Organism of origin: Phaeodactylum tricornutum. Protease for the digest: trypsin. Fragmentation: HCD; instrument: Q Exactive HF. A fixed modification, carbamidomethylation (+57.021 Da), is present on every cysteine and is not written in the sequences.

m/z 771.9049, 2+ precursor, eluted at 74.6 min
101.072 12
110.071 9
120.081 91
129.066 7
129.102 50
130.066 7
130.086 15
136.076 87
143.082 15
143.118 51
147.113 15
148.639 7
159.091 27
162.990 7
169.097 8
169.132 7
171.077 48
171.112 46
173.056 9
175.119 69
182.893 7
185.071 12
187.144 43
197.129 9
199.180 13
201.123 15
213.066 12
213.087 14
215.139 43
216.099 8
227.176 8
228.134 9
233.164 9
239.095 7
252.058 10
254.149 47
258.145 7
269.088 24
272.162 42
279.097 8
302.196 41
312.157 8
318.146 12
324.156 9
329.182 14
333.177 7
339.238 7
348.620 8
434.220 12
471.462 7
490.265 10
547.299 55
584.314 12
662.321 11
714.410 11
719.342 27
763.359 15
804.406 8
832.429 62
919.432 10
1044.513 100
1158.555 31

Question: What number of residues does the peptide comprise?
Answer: Residues: 14.

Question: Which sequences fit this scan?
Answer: AVTLNPDLGDSWVR
ID confidence: 0.90
Close rivals: nothing close

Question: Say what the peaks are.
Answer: 143.118 is a2, 159.091 is imm(W), 171.112 is b2, 173.056 is internal GD, 175.119 is y1, 187.144 is internal TL-28, 197.129 is internal TL-18, 201.123 is internal VT, 213.087 is internal PD, 215.139 is internal TL, 228.134 is internal LN, 254.149 is b3-18, 272.162 is b3, 329.182 is internal TLN, 547.299 is y4, 662.321 is y5, 719.342 is y6, 832.429 is y7, 1044.513 is y9, 1158.555 is y10

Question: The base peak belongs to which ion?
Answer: The identity of the m/z 1044.513 peak is y9: the last 9 residues (PDLGDSWVR), charge 1+.

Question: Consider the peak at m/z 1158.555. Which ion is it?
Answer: That's y10 at m/z 1158.555, in other words the last 10 residues (NPDLGDSWVR), charge 1+.